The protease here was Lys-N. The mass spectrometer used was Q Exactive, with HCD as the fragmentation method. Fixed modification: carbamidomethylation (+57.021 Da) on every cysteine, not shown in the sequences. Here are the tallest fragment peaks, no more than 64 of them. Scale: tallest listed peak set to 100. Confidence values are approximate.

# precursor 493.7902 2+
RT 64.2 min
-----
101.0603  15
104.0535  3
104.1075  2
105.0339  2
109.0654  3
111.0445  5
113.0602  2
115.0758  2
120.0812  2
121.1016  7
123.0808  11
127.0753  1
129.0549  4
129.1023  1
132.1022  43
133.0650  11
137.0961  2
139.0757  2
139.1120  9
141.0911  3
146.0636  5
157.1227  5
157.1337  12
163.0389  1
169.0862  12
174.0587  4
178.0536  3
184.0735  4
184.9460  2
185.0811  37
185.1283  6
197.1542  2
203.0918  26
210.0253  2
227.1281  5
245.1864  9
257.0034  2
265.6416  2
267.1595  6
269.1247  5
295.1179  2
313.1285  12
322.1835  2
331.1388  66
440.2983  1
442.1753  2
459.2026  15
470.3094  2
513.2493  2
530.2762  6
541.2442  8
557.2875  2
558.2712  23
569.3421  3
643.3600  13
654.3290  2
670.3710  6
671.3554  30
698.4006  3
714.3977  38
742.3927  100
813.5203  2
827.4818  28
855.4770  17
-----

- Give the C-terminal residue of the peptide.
  It is leucine or isoleucine (L/I).

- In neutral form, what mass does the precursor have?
  That works out to 985.566 Da: (m/z − 1.00728) × 2.

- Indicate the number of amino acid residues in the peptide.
  Peptide length = 8 residues.

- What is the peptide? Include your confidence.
  [Acetyl]-MERVIAIL - 99%

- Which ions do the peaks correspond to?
  104.0535  imm(M)
132.1022  y1
146.0636  a1
174.0587  b1
245.1864  y2
440.2983  int. RVIA
442.1753  b3-NH3
459.2026  b3
530.2762  a4
541.2442  b4-NH3
558.2712  b4
643.3600  a5
654.3290  b5-NH3
671.3554  b5
714.3977  a6
742.3927  b6
813.5203  y7
827.4818  a7
855.4770  b7